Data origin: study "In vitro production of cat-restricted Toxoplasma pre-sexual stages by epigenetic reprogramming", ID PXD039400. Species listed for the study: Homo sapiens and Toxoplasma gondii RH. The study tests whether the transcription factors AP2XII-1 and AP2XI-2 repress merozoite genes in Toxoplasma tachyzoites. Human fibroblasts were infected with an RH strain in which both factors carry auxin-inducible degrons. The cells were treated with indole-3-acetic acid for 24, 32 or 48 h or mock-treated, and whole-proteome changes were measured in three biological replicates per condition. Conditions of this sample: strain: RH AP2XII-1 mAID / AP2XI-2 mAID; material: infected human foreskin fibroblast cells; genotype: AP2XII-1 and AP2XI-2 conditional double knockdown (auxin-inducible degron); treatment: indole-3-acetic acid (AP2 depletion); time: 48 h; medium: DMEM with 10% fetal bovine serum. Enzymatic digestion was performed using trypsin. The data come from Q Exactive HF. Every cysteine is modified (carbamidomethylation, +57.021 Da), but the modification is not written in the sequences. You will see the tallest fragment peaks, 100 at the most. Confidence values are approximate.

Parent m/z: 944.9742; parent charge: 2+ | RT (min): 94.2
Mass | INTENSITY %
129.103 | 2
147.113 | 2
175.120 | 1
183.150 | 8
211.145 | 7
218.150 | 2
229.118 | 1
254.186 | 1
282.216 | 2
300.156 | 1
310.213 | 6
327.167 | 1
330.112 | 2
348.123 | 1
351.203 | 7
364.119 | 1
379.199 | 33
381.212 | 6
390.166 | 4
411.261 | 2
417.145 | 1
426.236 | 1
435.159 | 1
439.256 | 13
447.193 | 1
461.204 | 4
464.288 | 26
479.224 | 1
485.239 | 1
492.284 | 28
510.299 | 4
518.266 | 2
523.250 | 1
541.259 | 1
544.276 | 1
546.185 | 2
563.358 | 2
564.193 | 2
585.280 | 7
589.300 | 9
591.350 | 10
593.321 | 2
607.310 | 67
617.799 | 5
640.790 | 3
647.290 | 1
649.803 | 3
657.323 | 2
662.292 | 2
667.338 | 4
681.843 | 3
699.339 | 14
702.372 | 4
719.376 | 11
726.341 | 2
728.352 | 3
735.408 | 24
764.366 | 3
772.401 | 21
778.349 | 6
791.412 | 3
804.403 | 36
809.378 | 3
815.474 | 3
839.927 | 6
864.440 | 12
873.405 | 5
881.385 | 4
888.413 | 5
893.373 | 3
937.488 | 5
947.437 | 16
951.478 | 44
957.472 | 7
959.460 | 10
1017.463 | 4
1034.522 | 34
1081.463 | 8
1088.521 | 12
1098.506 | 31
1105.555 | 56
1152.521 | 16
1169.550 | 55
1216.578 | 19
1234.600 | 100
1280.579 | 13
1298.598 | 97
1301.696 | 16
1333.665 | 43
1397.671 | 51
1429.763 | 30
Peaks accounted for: 147.113 y1+, 218.150 y2+, 381.212 y3+, 607.310 y5+, 735.408 y6+, 864.440 y7+, 951.478 y8+, 1098.506 y9+, 1169.550 y10+, 585.280 y10++, 1298.598 y11+, 649.803 y11++, 1397.671 y12+, 699.339 y12++, 804.403 y14++, 839.927 y15++, 379.199 b4+, 492.284 b5+, 591.350 b6+, 129.103 y1-H2O+, 589.300 y5-H2O+, 1034.522 y9-CH4SO+, 1105.555 y10-CH4SO+, 1152.521 y10-NH3+, 1234.600 y11-CH4SO+, 1280.579 y11-H2O+, 617.799 y11-CH4SO++, 640.790 y11-H2O++, 1333.665 y12-CH4SO+, 667.338 y12-CH4SO++, 772.401 y14-CH4SO++, 681.843 b13-NH3++, 351.203 a4+, 464.288 a5+, 563.358 a6+, 183.150 internal-PL-CO, 211.145 internal-PL, 229.118 internal-VE, 300.156 internal-VEA, 310.213 internal-PLV, 330.112 internal-EAM[Oxidation]-H2O, 348.123 internal-EAM[Oxidation], 364.119 internal-M[Oxidation]SE, 390.166 internal-PEY, 435.159 internal-EAM[Oxidation]S, 439.256 internal-PLVE, 447.193 internal-VEAM[Oxidation], 461.204 internal-PEYA, 518.266 internal-KPEY
Peptide candidates:
- [Gln->pyro-Glu]-QVAPLVEAM[Oxidation]SEKPEYAK - confident
PTMs: cyclisation to pyroglutamate on the N-terminus and oxidation on M9 | Elemental formula: C84H133N19O28S | Calculated mass: 1887.9288 Da | Intensity explained: 81% | Bonds covered: 14 of 16 | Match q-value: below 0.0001 | Protein: Thioredoxin (BN1205_013920, A0A0F7UN03) | Position in protein: 36-52 | Species: Toxoplasma gondii | Order not fixed by the main ion series: Q1-V2, P13-E14